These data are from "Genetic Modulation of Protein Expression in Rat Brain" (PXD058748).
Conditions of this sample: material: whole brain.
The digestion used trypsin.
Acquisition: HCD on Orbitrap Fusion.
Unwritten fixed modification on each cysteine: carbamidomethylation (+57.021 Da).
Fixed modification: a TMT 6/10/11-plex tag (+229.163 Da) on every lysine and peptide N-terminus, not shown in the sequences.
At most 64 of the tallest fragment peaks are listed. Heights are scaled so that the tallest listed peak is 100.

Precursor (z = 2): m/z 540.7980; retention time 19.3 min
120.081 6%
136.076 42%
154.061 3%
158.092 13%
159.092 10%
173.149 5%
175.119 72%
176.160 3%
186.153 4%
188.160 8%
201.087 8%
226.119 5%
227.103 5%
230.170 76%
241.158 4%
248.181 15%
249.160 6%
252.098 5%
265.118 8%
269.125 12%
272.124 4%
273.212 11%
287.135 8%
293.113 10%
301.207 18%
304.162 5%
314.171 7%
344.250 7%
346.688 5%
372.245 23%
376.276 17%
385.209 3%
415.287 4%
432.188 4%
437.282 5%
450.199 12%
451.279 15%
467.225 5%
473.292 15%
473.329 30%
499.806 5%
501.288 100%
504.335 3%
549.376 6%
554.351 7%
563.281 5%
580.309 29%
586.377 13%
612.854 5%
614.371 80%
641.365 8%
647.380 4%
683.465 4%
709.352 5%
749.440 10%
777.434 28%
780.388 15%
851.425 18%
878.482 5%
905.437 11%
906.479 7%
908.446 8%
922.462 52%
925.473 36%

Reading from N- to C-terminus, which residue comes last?
It is arginine (R).

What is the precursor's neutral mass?
Take the m/z, subtract 1.00728, multiply what remains by 2, and you get 1079.581 Da.

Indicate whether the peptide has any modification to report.
No, none.

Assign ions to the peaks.
175.12	y1 +R
304.16	y2 +E
467.23	y3 +Y
580.31	y4 +L
709.35	y5 +E
780.39	y6 +A
301.21	b1 +A
372.25	b2 +A
501.29	b3 +E
614.37	b4 +L
777.43	b5 +Y
906.48	b6 +E
158.09	y1-NH3
287.14	y2-NH3
450.20	y3-NH3
563.28	y4-NH3
273.21	a1
344.25	a2
473.29	a3
586.38	a4
749.44	a5
878.48	a6
201.09	internal-AE
265.12	internal-YE-CO
293.11	internal-YE
314.17	internal-AEL
136.08	Imm-Y
230.17	intact tag

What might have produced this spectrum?
#1 AAELYER (99%)

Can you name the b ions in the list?
b1, b2, b3, b4, b5 and b6.

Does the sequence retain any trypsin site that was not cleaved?
The peptide contains none.

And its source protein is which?
cGMP-dependent 3',5'-cyclic phosphodiesterase (Pde2a, Q01062), residues 869 to 875.

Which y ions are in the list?
y1, y2, y3, y4, y5 and y6.